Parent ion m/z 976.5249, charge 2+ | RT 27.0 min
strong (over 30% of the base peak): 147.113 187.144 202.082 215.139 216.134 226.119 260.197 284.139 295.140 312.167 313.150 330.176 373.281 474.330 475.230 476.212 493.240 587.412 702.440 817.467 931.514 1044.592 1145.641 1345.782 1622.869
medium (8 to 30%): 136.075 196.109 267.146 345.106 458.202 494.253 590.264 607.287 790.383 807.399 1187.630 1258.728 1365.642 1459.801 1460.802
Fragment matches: y1 147.113, y2 260.197, y3 373.281, y4 474.330, y5 587.412, y6 702.440, y7 817.467, y8 931.514, y9 1044.592, y10 1145.641, y11 1258.728, y13 1459.801, y14 1622.869, b2 202.082, b3 330.176, b4 493.240, b5 607.287, b7 807.399, b12 1365.642, b14^2 790.383, b3-H2O 312.167, b3-NH3 313.150, b4-H2O 475.230, b4-NH3 476.212, internal LT-CO 187.144, internal LT 215.139, internal SK 216.134, internal NN(deam)D 345.106, imm Y 136.075, y13 isotope 1460.802
Top hit: NSKYNSLTINN(deam)DITLLK (confident)
Elemental formula: C85H142N22O30
Share of listed intensity explained: 84%
Bonds covered: 15 of 16
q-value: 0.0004
Source protein: Chymotrypsinogen A (P00766)
Residues: 91-107
Species: Bos taurus

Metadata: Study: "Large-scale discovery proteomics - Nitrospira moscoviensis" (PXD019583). This sample is of Nitrospira moscoviensis origin. Sample conditions: strain: M-1; genome: NZ_CP011801.1; material: cells; medium: NOB mineral salts medium with nitrite; setting: membrane bioreactor, steady state; extract: membrane protein fraction (DDM solubilised). Peptides were produced with trypsin as the protease. The mass spectrometer was Q Exactive.